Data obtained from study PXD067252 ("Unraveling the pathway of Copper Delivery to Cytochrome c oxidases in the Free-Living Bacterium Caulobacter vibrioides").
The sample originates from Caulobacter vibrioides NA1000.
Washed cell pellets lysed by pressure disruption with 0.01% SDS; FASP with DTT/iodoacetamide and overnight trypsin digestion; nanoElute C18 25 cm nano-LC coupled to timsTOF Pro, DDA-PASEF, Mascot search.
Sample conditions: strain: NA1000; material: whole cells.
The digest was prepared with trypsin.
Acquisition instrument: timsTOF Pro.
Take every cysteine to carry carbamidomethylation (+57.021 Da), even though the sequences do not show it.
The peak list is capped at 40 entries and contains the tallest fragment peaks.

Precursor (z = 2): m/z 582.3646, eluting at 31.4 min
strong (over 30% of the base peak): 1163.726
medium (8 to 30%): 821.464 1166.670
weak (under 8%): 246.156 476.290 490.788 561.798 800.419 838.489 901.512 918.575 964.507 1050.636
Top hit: IVIPIRPEAR - 90%
Mods: none
Calculated mass: 1162.7186 Da
Mass error: -3.4 ppm
Bond coverage: 4 of 9
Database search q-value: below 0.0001
Protein: tRNA (cytidine(34)-2'-O)-methyltransferase (trmL, A0A0H3C4U6)
Location: 119-128
Species: Caulobacter vibrioides
Precursor neutral mass: 1162.715 Da
Residues whose order the peaks leave open: P4-E8, A9-R10
Assignments: 246.156 -> y_2; 476.290 -> y_8^2+; 821.464 -> y_7-NH3; 838.489 -> y_7; 918.575 -> b_8; 1050.636 -> y_9; 1163.726 -> precursor